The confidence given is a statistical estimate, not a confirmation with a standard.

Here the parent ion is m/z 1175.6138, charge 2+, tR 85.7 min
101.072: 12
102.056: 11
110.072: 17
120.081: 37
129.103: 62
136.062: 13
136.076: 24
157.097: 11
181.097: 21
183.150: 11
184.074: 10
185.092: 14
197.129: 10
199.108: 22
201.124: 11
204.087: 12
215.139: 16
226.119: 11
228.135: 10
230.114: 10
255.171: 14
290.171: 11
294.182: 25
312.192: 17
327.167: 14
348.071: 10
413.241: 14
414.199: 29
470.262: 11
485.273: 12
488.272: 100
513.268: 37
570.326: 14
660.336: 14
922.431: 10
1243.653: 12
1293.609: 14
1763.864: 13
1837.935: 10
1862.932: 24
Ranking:
1. SPTQVFFDSANVKQVDVPTLTG, probability 90%
Formula: C105H164N26O35
Monoisotopic mass: 2349.1852 Da
Precursor error: +11.8 ppm
Explained intensity: 71%
Taxon: Mus musculus
Measured neutral mass: 2349.213 Da
Residues whose order the peaks leave open: S1-P2, T3-Q4, F7-D8, S9-V12, K13-D16, P18-T19, L20-G22
Explained peaks:
| m/z | ion |
|---|---|
| 101.072 | Q immonium |
| 120.081 | F immonium |
| 157.097 | a2 |
| 181.097 | int(PT-H2O) |
| 185.092 | b2 |
| 197.129 | int(VP) |
| 199.108 | int(PT) |
| 215.139 | int(TL) |
| 228.135 | int(QV) |
| 230.114 | int(TQ) |
| 290.171 | y3 |
| 294.182 | int(PTL-H2O) |
| 312.192 | int(PTL) |
| 327.167 | int(PTQ) |
| 413.241 | int(PTLT) |
| 414.199 | b4 |
| 470.262 | y5-H2O |
| 485.273 | a5 |
| 488.272 | y5 |
| 513.268 | b5 |
| 570.326 | y11-NH3^2 |
| 660.336 | b6 |
| 922.431 | b8 |
| 1293.609 | b12 |
| 1763.864 | b16 |
| 1837.935 | y17 |
| 1862.932 | b17 |

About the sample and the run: The sample was obtained from Mus musculus. The analysis was done without digesting the sample with a protease. Frag. method: HCD.